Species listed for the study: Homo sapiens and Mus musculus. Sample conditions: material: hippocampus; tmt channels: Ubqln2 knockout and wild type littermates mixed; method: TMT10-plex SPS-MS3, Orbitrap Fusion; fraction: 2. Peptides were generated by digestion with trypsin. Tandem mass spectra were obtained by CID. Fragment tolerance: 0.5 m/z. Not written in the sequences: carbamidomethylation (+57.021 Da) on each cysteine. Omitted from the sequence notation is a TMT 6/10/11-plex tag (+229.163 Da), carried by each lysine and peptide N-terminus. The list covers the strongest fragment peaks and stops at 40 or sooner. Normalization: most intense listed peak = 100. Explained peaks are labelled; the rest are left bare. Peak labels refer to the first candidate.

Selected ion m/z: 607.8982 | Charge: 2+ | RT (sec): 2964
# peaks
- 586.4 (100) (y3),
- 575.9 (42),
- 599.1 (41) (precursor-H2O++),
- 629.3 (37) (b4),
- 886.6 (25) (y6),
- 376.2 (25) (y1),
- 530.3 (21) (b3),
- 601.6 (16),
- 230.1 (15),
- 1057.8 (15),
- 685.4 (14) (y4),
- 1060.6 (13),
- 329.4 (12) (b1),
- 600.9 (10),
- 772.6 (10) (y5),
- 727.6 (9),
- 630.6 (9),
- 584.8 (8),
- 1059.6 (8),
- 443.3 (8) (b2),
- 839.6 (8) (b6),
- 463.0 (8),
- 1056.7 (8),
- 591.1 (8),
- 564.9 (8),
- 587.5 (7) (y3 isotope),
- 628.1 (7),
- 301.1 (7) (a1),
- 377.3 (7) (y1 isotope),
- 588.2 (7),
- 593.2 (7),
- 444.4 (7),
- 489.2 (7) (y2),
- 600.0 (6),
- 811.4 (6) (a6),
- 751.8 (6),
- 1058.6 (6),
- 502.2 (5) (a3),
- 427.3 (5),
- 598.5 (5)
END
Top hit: VNSVPLK - 0.99
PTMs: only the fixed ones
Monoisotopic mass: 1213.7800 Da
Backbone bonds with an ion: 6 of 6
Protein: TBC1 domain family, member 22B (Tbc1d22b, Q80VE5)
Protein positions: 46-52
Protein's organism: Mus musculus
Measured neutral mass: 1213.782 Da